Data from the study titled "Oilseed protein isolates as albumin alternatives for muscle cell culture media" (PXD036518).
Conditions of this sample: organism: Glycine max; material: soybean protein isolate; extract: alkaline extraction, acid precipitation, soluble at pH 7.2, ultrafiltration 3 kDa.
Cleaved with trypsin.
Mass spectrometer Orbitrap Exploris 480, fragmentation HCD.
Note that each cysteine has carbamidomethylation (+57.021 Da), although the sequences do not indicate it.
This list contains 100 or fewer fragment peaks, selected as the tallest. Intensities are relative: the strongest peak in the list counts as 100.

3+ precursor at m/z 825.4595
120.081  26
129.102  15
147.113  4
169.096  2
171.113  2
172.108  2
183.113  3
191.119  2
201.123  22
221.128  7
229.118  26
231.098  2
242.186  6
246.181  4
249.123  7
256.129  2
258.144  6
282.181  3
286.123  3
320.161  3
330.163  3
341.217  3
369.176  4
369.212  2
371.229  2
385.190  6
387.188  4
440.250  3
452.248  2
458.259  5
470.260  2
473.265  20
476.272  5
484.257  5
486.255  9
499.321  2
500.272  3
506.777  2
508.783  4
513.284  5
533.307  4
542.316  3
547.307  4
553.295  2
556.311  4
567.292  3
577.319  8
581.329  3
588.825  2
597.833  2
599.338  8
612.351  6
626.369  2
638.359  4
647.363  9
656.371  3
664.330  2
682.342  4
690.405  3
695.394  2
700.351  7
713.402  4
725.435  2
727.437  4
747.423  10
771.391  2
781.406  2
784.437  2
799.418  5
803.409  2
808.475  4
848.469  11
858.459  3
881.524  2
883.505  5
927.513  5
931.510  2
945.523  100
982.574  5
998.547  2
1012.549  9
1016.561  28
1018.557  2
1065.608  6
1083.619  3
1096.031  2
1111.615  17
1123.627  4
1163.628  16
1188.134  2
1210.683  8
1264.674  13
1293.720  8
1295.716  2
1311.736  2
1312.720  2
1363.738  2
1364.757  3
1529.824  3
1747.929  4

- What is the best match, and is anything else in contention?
  VETGVLKPGMVVTFAPTGLTTEVK (secure)

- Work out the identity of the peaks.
  147.113 is y1, 246.181 is y2, 476.272 is y4, 577.319 is y5, 690.405 is y6, 747.423 is y7, 848.469 is y8, 945.523 is y9, 473.265 is y9^2, 1016.561 is y10, 508.783 is y10^2, 1163.628 is y11, 1264.674 is y12, 1363.738 is y13, 1747.929 is y17, 1123.627 is y22^2, 1188.134 is y23^2, 229.118 is b2, 330.163 is b3, 387.188 is b4, 486.255 is b5, 599.338 is b6, 727.437 is b7, 1012.549 is b10, 506.777 is b10^2, 1111.615 is b11, 556.311 is b11^2, 1210.683 is b12, 1311.736 is b13, 656.371 is b13^2, 1529.824 is b15, 129.102 is y1-H2O, 458.259 is y4-H2O, 927.513 is y9-H2O, 998.547 is y10-H2O, 500.272 is y10-NH3^2, 369.176 is b4-H2O, 581.329 is b6-H2O, 547.307 is b11-H2O^2, 1293.720 is b13-H2O, 647.363 is b13-H2O^2, 201.123 is a2, 1083.619 is a11, 169.096 is int. AP, 171.113 is int. GL, 221.128 is int. TF-CO, 231.098 is int. ET, 242.186 is int. LK, 249.123 is int. TF, 256.129 is int. PTG, 258.144 is int. TGV, 286.123 is int. PGM, 320.161 is int. TFA, 369.212 is int. PTGL, 371.229 is int. TGVL, 385.190 is int. PGMV, 470.260 is int. PTGLT, 484.257 is int. PGMVV, 120.081 is immonium F

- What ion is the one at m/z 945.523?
  The ion at m/z 945.523 is y9, corresponding to the last 9 residues (PTGLTTEVK), charge 1+.